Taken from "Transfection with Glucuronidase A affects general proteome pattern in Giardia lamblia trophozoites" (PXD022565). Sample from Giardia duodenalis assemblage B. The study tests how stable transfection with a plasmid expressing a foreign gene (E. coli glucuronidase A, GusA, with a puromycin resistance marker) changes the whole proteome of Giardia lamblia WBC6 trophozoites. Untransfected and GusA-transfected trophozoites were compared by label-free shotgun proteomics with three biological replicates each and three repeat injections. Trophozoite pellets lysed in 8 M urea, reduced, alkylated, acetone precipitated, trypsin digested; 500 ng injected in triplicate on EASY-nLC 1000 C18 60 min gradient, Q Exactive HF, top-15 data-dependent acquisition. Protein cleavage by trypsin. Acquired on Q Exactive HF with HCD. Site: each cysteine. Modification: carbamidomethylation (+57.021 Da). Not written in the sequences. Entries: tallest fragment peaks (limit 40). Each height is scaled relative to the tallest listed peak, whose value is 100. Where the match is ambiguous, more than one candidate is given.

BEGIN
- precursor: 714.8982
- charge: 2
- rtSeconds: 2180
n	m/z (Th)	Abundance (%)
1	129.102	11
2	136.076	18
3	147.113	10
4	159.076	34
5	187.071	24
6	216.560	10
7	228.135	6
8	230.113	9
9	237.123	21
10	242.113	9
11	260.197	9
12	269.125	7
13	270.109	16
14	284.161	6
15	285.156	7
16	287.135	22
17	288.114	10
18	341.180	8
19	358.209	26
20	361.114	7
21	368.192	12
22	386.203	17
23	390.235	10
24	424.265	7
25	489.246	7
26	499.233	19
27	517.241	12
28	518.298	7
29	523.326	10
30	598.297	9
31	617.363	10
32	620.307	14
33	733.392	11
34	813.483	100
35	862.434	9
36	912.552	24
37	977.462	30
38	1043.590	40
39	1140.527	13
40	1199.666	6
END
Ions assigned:
m/z 129.102: y1-H2O+
m/z 147.113: y1+
m/z 159.076: b2+
m/z 228.135: int(VQ)
m/z 230.113: b3+
m/z 269.125: b4-H2O+
m/z 285.156: int(QVG)
m/z 287.135: b4+
m/z 358.209: a5+
m/z 368.192: b5-H2O+
m/z 386.203: b5+
m/z 390.235: y4+
m/z 489.246: a6+
m/z 499.233: b6-H2O+
m/z 517.241: b6+
m/z 518.298: y5+
m/z 523.326: int(PVVQV)
m/z 598.297: b7-H2O+
m/z 617.363: y6+
m/z 813.483: y8+
m/z 912.552: y9+
m/z 1043.590: y10+
Peptide: TGAGVMVPVVQVGSK (confidence 0.99)
Mods: none
Elemental formula: C62H109N17O19S
Mass error: +0.8 ppm
Backbone bonds with an ion: 10 of 14
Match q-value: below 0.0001
Measured neutral mass: 1427.782 Da
Probably co-isolated: DATYDEICAEIK, charge 2, m/z 714.32; its peaks: b2+ 187.071, y2+ 260.197, y5+ 620.307, y6+ 733.392, y7+ 862.434, y8+ 977.462, y9+ 1140.527